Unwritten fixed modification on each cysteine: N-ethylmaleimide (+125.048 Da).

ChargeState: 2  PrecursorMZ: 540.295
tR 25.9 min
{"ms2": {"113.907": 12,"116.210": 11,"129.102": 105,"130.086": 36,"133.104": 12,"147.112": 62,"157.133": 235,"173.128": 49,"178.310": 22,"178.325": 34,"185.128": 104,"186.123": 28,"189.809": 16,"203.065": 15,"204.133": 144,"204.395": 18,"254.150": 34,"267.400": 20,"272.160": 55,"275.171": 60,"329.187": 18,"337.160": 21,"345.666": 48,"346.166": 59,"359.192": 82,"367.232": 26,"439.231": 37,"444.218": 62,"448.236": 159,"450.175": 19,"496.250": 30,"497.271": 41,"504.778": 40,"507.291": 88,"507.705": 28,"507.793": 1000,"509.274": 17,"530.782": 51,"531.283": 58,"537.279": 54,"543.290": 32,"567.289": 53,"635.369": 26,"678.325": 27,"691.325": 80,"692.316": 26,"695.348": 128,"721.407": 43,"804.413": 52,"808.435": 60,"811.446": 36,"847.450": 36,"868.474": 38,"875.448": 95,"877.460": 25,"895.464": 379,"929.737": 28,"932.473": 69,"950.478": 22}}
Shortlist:
  ALSIQAHPDK	high, 99%
Formula: C47H78N14O15 | Intensity explained: 42% | Backbone bonds with an ion: 8 of 9 | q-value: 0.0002 | Measured neutral mass: 1078.575 Da
Annotation:
* 147.112 = y1
* 359.192 = y3
* 496.250 = y4
* 567.289 = y5
* 695.348 = y6
* 808.435 = y7
* 895.464 = y8
* 448.236 = y8++
* 504.778 = y9++
* 185.128 = b2
* 272.160 = b3
* 721.407 = b7
* 129.102 = y1-H2O
* 130.086 = y1-NH3
* 678.325 = y6-NH3
* 877.460 = y8-H2O
* 439.231 = y8-H2O++
* 254.150 = b3-H2O
* 367.232 = b4-H2O
* 157.133 = a2
* 531.283 = parent-H2O++
* 337.160 = QAH internal

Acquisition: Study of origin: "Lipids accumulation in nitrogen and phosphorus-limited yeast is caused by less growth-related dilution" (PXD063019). The study covers Yarrowia lipolytica and Rhodotorula toruloides. Sample conditions: strain: IFO0880; material: cells; method: label-free data-dependent acquisition, Orbitrap Fusion Lumos. Digestion was done with trypsin. These are HCD spectra.